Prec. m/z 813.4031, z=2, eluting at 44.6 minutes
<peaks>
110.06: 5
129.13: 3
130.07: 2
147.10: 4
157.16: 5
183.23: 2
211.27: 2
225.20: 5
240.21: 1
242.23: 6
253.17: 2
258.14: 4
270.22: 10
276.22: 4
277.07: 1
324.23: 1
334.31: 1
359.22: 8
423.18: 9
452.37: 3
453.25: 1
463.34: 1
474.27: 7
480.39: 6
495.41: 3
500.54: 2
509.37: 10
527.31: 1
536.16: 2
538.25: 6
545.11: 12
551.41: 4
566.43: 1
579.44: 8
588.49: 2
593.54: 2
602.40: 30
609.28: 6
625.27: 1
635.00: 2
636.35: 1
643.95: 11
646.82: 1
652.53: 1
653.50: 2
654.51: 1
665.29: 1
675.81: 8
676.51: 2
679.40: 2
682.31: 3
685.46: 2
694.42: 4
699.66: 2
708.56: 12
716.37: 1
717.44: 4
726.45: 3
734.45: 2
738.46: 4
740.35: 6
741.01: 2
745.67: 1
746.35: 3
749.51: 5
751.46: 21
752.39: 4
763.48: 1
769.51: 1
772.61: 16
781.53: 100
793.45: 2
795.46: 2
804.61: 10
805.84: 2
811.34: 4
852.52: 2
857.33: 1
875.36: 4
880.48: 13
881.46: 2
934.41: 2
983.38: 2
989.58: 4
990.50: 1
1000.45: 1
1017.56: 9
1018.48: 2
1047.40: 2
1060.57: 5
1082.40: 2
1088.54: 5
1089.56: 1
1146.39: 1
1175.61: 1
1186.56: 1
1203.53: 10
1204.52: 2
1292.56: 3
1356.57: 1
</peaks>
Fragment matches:
imm. H 110.06
y1 147.10
a2 242.23
y2-H2O 258.14
b2 270.22
y2 276.22
y3 423.18
a4 452.37
b4 480.39
b9^2 509.37
y4 538.25
b10^2 545.11
a5 551.41
b5 579.44
b11^2 602.40
y5 609.28
b12^2 675.81
y6 746.35
b7 751.46
b7 13C 752.39
prec-H2O^2 804.61
a8 852.52
y7 875.36
b8 880.48
b8 13C 881.46
a9 989.58
b9 1017.56
b9 13C 1018.48
y9 1047.40
a10 1060.57
b10 1088.54
b10 13C 1089.56
b11 1203.53
b11 13C 1204.52
Peptide call: RIPIVGDEHADM(+15.99)EK [0.99]
PTMs: oxidation on M12 | Chemical formula: C68H112N20O24S | Monoisotopic mass: 1624.7879 Da | Bond coverage: 10 of 13 | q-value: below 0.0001 | Order not fixed by the main ion series: R1-I2, P3-I4, G6-D7

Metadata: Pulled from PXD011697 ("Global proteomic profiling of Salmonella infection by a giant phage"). The origin of the sample is Salmonella phage SPN3US. The sample: material: cells; medium: M9CA medium with glucose. The peptides result from digestion with trypsin. The experiment used Orbitrap Fusion Lumos as its mass spectrometer. Fragments were measured at unit resolution, so match them within 0.5 m/z.